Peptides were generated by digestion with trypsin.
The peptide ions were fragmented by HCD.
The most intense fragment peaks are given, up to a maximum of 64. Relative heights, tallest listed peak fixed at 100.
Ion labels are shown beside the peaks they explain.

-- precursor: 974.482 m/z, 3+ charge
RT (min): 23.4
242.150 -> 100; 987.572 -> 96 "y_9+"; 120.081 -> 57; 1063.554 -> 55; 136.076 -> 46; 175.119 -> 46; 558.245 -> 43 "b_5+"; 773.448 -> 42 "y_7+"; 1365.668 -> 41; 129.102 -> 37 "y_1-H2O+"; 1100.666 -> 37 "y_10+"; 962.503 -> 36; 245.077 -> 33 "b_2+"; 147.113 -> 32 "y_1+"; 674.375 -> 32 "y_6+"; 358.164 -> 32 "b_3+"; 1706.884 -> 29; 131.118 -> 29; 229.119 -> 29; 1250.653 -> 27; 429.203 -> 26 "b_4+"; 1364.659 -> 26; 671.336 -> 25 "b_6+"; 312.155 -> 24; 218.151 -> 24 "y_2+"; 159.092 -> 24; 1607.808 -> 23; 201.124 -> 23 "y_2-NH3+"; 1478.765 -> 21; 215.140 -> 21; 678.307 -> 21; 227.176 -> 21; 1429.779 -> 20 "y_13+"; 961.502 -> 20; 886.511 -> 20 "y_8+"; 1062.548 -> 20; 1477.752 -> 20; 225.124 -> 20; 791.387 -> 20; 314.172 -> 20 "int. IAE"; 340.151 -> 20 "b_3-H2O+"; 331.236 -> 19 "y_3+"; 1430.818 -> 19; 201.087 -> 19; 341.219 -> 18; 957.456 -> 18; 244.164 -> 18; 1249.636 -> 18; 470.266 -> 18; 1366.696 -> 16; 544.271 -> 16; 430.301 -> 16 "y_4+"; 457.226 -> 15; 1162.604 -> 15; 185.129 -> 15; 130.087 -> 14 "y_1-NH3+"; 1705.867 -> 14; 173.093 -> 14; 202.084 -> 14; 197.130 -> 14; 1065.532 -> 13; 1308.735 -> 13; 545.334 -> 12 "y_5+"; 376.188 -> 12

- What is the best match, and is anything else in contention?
  EDIAEITEM[+15.9949]DTEVSNQITLVEDVLAK [99%]
Likely interfering peptide: LQVELDSVTGLLNQSDSK (2+), giving b_2+ 242.150, b_3+ 341.219, b_4+ 470.266, y_6+ 678.307, y_9+ 961.502, y_10+ 1062.548